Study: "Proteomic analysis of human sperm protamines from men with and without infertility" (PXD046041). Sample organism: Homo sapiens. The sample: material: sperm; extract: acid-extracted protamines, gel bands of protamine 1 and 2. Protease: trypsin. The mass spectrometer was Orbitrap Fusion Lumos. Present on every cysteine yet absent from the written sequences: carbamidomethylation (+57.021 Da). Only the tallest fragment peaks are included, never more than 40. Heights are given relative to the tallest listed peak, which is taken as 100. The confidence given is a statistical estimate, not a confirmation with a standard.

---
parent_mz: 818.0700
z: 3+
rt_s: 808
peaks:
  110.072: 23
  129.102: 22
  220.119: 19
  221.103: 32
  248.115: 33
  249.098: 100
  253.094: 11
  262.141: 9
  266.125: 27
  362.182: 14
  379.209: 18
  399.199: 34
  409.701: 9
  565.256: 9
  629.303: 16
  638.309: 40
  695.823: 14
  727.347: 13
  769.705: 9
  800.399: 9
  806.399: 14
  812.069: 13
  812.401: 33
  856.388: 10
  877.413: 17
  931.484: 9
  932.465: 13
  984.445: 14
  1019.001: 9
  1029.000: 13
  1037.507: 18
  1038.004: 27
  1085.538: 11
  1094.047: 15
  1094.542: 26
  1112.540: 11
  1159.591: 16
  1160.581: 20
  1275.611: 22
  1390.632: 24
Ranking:
  QHLGGSQQLLN[+0.9840]YKQEGRDHDK: 99%
Elemental formula: C103H162N34O36
Calculated monoisotopic mass: 2451.1891 Da
Share of listed intensity explained: 88%
Cleavages seen: 10 of 20
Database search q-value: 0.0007
Protein match: Semenogelin-2 (SEMG2, Q02383)
Residues: 98-118
Order taken from the database: Q1-H2, G4-L10, G16-D18, D20-K21
Assignments: 110.07 = H immonium, 129.10 = y1-H2O, 248.12 = b2-H2O, 249.10 = b2-NH3, 253.09 = internal DH, 262.14 = y2, 266.13 = b2, 362.18 = b3-NH3, 379.21 = b3, 399.20 = y3, 409.70 = b8-H2O^2, 629.30 = y10-H2O^2, 638.31 = y10^2, 695.82 = y11^2, 727.35 = y6, 800.40 = y13-NH3^2, 812.07 = parent-H2O^3, 812.40 = parent-NH3^3, 856.39 = y7, 931.48 = b9-H2O, 932.47 = b9-NH3, 984.45 = y8, 1019.00 = b18-NH3^2, 1029.00 = y18-NH3^2, 1037.51 = y18^2, 1038.00 = y18^2 M+1, 1085.54 = y19-NH3^2, 1094.05 = y19^2, 1094.54 = y9-H2O, 1112.54 = y9, 1159.59 = b11-H2O, 1160.58 = b11-NH3, 1275.61 = y10, 1390.63 = y11